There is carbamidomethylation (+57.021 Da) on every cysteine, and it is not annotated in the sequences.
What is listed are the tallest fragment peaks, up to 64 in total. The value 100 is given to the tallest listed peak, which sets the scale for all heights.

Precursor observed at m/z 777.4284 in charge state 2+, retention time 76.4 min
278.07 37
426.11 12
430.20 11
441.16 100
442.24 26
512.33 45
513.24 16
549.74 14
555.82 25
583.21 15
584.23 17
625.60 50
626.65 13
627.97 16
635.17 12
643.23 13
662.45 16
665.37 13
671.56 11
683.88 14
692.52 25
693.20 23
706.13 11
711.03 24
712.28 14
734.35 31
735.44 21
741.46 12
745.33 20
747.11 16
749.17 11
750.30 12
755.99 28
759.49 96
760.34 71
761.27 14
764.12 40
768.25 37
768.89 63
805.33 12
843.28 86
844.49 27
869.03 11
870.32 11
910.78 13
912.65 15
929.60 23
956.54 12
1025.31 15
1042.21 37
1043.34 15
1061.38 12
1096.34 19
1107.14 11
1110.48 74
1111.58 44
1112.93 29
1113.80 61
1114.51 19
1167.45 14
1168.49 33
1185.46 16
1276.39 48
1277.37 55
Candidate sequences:
  VAESGPGLAFIAYPR(+6) | confident
Mods: a heavy SILAC label on R15
Calculated mass: 1552.8345 Da
Matched intensity: 40%
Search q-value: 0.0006
Observed mass: 1552.842 Da
Residues whose order the peaks leave open: V1-A2, P6-G7, A9-I11, P14-R15
Matched peaks: 278.07 [y2], 426.11 [b5-H2O], 441.16 [y3], 442.24 [y3+i], 512.33 [y4], 513.24 [y4+i], 555.82 [y10²⁺], 584.23 [y11²⁺], 627.97 [y12²⁺], 692.52 [y13²⁺], 693.20 [b8-H2O], 768.25 [precursor-H2O²⁺], 843.28 [y7], 956.54 [y8], 1042.21 [b11], 1043.34 [b11+i], 1110.48 [y10], 1111.58 [y10+i], 1167.45 [y11], 1276.39 [b13]

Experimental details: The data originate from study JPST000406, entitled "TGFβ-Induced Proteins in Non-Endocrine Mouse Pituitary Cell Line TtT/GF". Sample from Mus musculus. The sample: strain: TtT/GF; material: cultured cells; silac mix: vehicle (light) and SB431542 TGFβ receptor I inhibitor (heavy); fraction: fraction 11. Protein digestion was performed with trypsin. MS/MS acquired on LTQ Orbitrap. Low-resolution MS/MS; allow 0.5 m/z on fragment masses.